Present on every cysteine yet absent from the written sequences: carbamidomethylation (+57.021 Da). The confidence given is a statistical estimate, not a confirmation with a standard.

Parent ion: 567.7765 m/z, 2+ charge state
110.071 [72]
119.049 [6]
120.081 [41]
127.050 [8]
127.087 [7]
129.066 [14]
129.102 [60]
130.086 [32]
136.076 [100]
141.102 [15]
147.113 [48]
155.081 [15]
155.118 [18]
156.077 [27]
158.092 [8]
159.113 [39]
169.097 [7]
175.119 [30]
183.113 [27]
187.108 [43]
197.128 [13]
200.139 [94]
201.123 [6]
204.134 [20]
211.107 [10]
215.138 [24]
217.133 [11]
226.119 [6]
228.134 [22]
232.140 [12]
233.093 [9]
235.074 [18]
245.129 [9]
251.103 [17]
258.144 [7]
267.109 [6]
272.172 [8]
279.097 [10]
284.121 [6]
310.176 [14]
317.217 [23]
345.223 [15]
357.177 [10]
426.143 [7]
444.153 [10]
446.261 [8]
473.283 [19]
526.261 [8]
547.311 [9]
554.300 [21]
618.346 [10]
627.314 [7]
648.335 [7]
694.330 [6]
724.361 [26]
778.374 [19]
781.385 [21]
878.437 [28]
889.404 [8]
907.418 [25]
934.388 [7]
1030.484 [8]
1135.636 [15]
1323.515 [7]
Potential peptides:
1. NLECATELGK (prob. 99%)
Formula: C46H79N13O18S
Intensity explained: 35%
Order not fixed by the main ion series: N1-L2
Fragment annotation:
110.071 [72] (n/a)
119.049 [6] (n/a)
120.081 [41] (n/a)
127.050 [8] (n/a)
127.087 [7] (n/a)
129.066 [14] (n/a)
129.102 [60] (y1-18)
130.086 [32] (y1-17)
136.076 [100] (n/a)
141.102 [15] (n/a)
147.113 [48] (y1)
155.081 [15] (n/a)
155.118 [18] (n/a)
156.077 [27] (n/a)
158.092 [8] (n/a)
159.113 [39] (n/a)
169.097 [7] (n/a)
175.119 [30] (n/a)
183.113 [27] (n/a)
187.108 [43] (y2-17)
197.128 [13] (n/a)
200.139 [94] (a2)
201.123 [6] (n/a)
204.134 [20] (y2)
211.107 [10] (b2-17)
215.138 [24] (n/a)
217.133 [11] (n/a)
226.119 [6] (n/a)
228.134 [22] (b2)
232.140 [12] (n/a)
233.093 [9] (n/a)
235.074 [18] (n/a)
245.129 [9] (n/a)
251.103 [17] (n/a)
258.144 [7] (n/a)
267.109 [6] (n/a)
272.172 [8] (n/a)
279.097 [10] (n/a)
284.121 [6] (n/a)
310.176 [14] (n/a)
317.217 [23] (y3)
345.223 [15] (n/a)
357.177 [10] (b3)
426.143 [7] (n/a)
444.153 [10] (n/a)
446.261 [8] (y4)
473.283 [19] (n/a)
526.261 [8] (n/a)
547.311 [9] (y5)
554.300 [21] (n/a)
618.346 [10] (y6)
627.314 [7] (n/a)
648.335 [7] (n/a)
694.330 [6] (n/a)
724.361 [26] (n/a)
778.374 [19] (y7)
781.385 [21] (n/a)
878.437 [28] (n/a)
889.404 [8] (y8-18)
907.418 [25] (y8)
934.388 [7] (n/a)
1030.484 [8] (n/a)
1135.636 [15] (n/a)
1323.515 [7] (n/a)

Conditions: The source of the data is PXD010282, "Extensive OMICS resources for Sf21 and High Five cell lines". Species in the dataset: Spodoptera frugiperda and Trichoplusia ni. Conditions of this sample: strain: Sf21; material: cells; extract: tryptic peptides, high pH reversed-phase prefractionated; method: MaxQuant Andromeda peak list, HCD FTMS. The proteins underwent trypsin digestion. Peaks come from MaxQuant's processed lists, in which most multiply charged fragments are given as 1+.